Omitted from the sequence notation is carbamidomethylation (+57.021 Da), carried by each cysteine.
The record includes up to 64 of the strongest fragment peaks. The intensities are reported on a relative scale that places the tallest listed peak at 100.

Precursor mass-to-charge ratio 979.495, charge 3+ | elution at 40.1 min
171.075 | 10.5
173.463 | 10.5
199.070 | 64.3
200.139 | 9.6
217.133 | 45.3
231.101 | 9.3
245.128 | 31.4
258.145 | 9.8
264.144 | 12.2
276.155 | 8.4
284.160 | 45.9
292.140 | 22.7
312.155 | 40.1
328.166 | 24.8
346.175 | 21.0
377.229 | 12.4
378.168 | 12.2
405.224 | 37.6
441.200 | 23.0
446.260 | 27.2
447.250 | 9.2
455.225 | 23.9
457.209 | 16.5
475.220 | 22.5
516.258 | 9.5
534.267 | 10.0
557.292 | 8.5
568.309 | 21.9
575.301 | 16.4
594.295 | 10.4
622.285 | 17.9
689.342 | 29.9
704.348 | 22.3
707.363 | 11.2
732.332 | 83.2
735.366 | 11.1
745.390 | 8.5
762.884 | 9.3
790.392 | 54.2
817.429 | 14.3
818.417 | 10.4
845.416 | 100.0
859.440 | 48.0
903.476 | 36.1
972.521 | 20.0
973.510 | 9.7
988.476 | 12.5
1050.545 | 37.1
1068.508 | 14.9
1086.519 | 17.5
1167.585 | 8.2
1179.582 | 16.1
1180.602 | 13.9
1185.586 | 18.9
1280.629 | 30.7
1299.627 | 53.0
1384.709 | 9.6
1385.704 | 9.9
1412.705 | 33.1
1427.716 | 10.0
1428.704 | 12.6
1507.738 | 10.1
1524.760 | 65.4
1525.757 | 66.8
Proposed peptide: [+26.0157]-DGIEPGHIPGSVNIPFTEFLTNEGLEK
Probability: 0.85
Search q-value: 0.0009
Residues the ladder does not order: D1-G2, P5-H7, P9-S11, G24-L25, E26-K27
Fragment assignments: 171.075 is a2 | 199.070 is b2 | 217.133 is int(PF-CO) | 245.128 is int(PF) | 258.145 is y2-H2O | 276.155 is y2 | 284.160 is a3 | 292.140 is int(PGH) | 312.155 is b3 | 328.166 is int(PFT-H2O) | 346.175 is int(PFT) | 378.168 is int(FTE) | 405.224 is int(PGHI) | 441.200 is b4 | 446.260 is y4 | 455.225 is int(PGSVN) | 475.220 is int(PFTE) | 557.292 is y5-H2O | 568.309 is int(PGSVNI) | 575.301 is y5 | 622.285 is int(PFTEF) | 689.342 is y6 | 732.332 is b7 | 735.366 is int(PFTEFL) | 762.884 is y13++ | 790.392 is y7 | 845.416 is b8 | 903.476 is y8 | 1050.545 is y9 | 1068.508 is b11-H2O | 1086.519 is b11 | 1167.585 is b12-H2O | 1179.582 is y10 | 1185.586 is b12 | 1280.629 is y11 | 1299.627 is b13 | 1412.705 is b14 | 1427.716 is y12 | 1507.738 is y13-NH3 | 1524.760 is y13 | 1525.757 is y13 13C

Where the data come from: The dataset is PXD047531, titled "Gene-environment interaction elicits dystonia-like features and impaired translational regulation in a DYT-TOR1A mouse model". Species sampled: Mus musculus. Sample conditions: material: cerebral cortex; treatment: naive (no nerve injury); fraction: 5. Protease: trypsin. Instrument: Orbitrap Fusion, HCD.